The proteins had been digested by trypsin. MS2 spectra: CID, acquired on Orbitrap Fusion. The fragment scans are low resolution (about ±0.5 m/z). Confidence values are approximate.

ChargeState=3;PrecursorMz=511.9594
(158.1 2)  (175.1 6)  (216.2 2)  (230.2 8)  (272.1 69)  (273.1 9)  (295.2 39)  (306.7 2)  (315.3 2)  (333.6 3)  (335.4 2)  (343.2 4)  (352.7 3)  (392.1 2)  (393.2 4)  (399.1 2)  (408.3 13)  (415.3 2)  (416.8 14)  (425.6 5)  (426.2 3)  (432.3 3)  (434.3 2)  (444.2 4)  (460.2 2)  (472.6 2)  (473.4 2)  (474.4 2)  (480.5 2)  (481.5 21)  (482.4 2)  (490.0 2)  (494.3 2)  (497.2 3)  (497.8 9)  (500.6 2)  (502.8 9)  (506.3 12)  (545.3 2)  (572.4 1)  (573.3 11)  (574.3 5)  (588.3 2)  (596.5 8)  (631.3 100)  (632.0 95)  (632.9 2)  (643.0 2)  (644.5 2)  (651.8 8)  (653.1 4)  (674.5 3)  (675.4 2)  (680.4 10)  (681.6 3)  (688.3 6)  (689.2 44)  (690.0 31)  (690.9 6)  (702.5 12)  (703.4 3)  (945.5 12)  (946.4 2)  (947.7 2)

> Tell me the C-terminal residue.
The residue is arginine (R).

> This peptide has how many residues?
Residues: 9.

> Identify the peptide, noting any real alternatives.
[TMT6plex]-ITEEQDK[TMT6plex]GR
ID confidence: 0.99

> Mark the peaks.
- y1-NH3+, 158.1
- y1+, 175.1
- y3++, 295.2
- a1+, 315.3
- b1+, 343.2
- y4++, 352.7
- y5++, 416.8
- b2-H2O+, 426.2
- b2+, 444.2
- y6++, 481.5
- parent-H2O+++, 506.3
- b3+, 573.3
- b3+ isotope, 574.3
- y8++, 596.5
- b7++, 651.8
- b8++, 680.4
- b4+, 702.5
- b4+ isotope, 703.4
- b6+, 945.5
- b6+ isotope, 946.4